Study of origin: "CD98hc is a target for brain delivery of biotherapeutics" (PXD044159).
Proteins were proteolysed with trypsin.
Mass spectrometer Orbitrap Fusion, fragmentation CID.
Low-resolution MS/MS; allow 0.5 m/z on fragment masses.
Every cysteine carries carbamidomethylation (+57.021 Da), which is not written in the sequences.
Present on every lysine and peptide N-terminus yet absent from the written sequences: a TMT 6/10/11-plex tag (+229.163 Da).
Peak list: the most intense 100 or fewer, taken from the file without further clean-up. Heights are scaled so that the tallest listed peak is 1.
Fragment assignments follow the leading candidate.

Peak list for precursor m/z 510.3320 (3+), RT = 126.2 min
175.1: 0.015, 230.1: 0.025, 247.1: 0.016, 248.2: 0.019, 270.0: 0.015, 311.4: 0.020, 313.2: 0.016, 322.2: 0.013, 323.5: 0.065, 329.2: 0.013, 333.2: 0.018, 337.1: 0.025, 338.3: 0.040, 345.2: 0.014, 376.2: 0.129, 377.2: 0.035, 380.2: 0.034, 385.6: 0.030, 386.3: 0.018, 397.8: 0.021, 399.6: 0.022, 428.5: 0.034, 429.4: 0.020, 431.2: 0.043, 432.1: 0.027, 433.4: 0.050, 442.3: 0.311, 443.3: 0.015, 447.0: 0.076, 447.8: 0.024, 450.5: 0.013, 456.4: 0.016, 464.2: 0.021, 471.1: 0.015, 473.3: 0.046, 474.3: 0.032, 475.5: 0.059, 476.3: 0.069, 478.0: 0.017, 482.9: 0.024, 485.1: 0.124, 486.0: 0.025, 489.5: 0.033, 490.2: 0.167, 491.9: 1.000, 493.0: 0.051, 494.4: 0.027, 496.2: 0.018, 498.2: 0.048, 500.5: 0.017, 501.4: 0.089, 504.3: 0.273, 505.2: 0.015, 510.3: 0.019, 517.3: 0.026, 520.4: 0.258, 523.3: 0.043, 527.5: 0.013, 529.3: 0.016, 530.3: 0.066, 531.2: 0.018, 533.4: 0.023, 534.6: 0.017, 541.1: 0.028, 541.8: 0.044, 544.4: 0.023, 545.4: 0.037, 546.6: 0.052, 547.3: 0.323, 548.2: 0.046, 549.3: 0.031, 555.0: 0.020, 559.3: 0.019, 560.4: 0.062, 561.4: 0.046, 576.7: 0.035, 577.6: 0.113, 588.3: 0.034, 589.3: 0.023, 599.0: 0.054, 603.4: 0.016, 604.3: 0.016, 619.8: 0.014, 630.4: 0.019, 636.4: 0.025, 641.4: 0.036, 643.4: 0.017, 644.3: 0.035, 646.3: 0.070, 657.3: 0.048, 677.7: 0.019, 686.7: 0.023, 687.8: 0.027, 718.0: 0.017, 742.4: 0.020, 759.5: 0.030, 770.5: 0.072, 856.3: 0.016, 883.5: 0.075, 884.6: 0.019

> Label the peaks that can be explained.
376.2 (y1) | 490.2 (y2) | 547.3 (y3) | 646.3 (y4) | 759.5 (y5) | 380.2 (y5²⁺) | 657.3 (b4) | 770.5 (b5) | 883.5 (b6) | 442.3 (b6²⁺) | 491.9 (b7²⁺) | 520.4 (b8²⁺) | 577.6 (b9²⁺) | 473.3 (y2-NH3) | 530.3 (y3-NH3) | 504.3 (prec-H2O³⁺) | 377.2 (y1 13C) | 531.2 (y3-NH3 13C) | 548.2 (y3 13C) | 884.6 (b6 13C)

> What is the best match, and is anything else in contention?
  NVTLILVGNK [0.99]

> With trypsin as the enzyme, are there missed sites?
It has none.

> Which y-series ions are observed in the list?
y1, y2, y3, y4 and y5.

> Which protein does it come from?
Ras-related and estrogen-regulated growth inhibitor (RERG, Q96A58), residues 110 to 119.

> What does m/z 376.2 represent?
mz=376.2; ion=y1; description=the last residue (K), charge 1+